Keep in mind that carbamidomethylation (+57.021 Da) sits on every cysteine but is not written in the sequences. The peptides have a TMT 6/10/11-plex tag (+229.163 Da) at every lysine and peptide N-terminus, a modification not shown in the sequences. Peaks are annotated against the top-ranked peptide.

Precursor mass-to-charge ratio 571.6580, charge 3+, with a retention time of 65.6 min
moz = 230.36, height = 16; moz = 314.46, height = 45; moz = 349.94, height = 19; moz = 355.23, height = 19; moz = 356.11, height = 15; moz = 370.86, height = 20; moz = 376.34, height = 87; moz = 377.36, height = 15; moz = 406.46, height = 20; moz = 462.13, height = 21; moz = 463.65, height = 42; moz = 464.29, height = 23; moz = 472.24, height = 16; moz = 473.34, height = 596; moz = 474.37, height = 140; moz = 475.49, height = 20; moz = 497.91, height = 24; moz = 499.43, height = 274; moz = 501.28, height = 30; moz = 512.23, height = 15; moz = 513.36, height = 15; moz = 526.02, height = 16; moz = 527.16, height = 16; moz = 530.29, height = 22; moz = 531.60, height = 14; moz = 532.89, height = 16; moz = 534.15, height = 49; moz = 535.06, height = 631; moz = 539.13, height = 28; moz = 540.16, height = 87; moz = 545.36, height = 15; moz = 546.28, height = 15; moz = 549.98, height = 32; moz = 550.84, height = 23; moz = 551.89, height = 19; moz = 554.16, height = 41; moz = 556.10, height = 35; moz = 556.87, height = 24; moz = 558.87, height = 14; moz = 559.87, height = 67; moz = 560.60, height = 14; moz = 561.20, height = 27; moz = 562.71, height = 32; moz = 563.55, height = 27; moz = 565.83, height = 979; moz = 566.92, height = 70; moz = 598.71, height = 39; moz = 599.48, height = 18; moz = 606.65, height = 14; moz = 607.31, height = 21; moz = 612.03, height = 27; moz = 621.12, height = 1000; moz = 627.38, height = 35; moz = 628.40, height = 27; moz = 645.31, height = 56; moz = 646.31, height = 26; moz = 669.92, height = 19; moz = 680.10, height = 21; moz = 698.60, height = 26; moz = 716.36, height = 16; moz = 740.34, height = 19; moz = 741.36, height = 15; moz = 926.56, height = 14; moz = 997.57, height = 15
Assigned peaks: y1 376.34, y2 473.34, y4 645.31, b3 501.28, b7++ 406.46, b9++ 499.43, b10++ 535.06, b12++ 621.12, y4-H2O 627.38, precursor-H2O+++ 565.83, y1 isotope 377.36, y2 isotope 474.37, y4 isotope 646.31
Sequences that fit:
- AAEAPAADAAATPK 0.99
Mass error: +0.7 ppm; Bond coverage: 6 of 13; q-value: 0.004; Protein: Nucleolar protein 56 (PAPYR_10545, A0ABQ8UBD6); Stretches of unproven order: A1-E3, A4-A7, D8-A9, A11-T12

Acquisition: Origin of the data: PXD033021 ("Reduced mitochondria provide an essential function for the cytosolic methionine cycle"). Species sampled: Paratrimastix pyriformis. The study maps the subcellular proteome of the free-living anaerobic flagellate Paratrimastix pyriformis, which has reduced mitochondria, using LOPIT. Differential centrifugation fractions were TMT-labelled, pooled into one multiplex and split into high-pH reversed-phase fractions, to assign proteins to organelles including those of one-carbon folate metabolism. The sample: material: cells; tmt channels: differential centrifugation subcellular fractions (LOPIT). Peptides were produced with trypsin as the protease. Instrument used: Orbitrap Fusion. Fragmentation used: CID. Low-resolution MS/MS; allow 0.5 m/z on fragment masses.